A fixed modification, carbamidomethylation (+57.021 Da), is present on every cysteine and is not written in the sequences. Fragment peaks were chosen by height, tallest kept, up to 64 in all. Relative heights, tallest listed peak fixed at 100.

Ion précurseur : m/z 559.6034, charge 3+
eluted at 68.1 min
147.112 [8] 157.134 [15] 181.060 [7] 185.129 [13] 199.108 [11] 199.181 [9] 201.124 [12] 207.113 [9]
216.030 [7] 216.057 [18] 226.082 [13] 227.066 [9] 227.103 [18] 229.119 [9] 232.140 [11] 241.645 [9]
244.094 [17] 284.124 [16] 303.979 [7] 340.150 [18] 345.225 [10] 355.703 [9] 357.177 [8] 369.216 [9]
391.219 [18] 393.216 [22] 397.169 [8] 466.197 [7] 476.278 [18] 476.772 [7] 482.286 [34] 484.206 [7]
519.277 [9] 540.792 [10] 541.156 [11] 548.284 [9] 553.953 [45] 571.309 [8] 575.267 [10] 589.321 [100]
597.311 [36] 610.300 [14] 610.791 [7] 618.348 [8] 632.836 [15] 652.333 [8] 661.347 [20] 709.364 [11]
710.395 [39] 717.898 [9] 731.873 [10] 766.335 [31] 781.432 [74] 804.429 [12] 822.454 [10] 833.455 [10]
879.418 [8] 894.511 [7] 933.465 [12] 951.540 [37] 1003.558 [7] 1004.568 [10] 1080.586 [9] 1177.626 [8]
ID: none found

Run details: Organism: Bos taurus. Conditions of this sample: material: testes parenchyma. Enzymatic digestion was performed using trypsin. Instrument: Q Exactive (fragmentation by HCD).